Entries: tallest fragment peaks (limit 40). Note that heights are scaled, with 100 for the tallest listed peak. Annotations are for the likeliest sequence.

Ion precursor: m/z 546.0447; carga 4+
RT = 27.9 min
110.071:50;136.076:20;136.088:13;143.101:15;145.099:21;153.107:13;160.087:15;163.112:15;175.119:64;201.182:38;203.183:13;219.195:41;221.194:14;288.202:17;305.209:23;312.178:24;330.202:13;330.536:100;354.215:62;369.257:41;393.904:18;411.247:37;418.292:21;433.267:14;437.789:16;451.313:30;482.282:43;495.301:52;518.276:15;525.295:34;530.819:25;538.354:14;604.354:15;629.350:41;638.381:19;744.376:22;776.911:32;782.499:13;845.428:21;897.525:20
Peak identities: y1 +R at 175.119, y2 +H at 312.178, y3 +V at 411.247, y4 +A at 482.282, y5 +F at 629.350, y6 +D at 744.376, y7 +T at 845.428, b1++ +(+304.21)-K(+304.21) at 369.257, b2++ +H at 437.789, b3++ +D at 495.301, b3+++ at 330.536, b4++ +A at 530.819, b4+++ at 354.215, b5++ +F at 604.354, b8++ +ETD at 776.911, b8+++ at 518.276, imm(H) at 110.071, intact tag at 305.209
First choice: (+304.21)-K(+304.21)HDAFETDFAVHR - 99%
Mods: an iTRAQ 8-plex tag on the N-terminus and an iTRAQ 8-plex tag on K1 | Matched intensity: 61% | Organism: Penaeus vannamei | Precursor neutral mass: 2180.150 Da

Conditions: In terms of species, the sample is from Penaeus vannamei. Experimental condition: material: hepatopancreas; treatment: white spot syndrome virus infection; time: 12 h post infection. Peptides were generated by digestion with trypsin. Recorded on Q Exactive HF.